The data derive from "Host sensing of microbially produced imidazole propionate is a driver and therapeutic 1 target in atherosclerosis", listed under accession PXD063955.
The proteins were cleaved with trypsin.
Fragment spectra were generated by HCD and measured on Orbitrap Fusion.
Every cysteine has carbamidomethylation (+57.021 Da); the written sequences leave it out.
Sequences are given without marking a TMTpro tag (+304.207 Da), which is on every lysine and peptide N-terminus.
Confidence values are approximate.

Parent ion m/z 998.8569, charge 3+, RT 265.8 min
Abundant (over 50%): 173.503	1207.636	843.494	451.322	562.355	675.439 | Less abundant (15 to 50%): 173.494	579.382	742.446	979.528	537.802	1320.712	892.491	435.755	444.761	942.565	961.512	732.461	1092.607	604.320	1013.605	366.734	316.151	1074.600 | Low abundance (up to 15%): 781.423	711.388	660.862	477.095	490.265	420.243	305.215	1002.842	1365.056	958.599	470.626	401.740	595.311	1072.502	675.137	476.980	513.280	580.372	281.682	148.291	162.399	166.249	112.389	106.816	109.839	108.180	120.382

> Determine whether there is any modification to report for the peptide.
The answer is no.

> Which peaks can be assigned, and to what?
y(1) at 451.32, y(2) at 579.38, y(3) at 742.45, y(4) at 843.49, y(5) at 942.57, y(6) at 1013.61, b(3) at 562.36, b(4) at 675.44, b(5) at 732.46, b(6) at 892.49, b(7) at 979.53, b(8) at 1092.61, b(9) at 1207.64, b(10) at 1320.71, y(2)-NH3++ at 281.68, b(7)-H2O at 961.51, b(8)-H2O at 1074.60, SID internal at 316.15, intact tag at 305.22

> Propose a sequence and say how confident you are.
- GSLLGCSIDITSAADSEAVTYQK	very high, 99%

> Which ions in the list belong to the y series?
y1, y2, y3, y4, y5 and y6.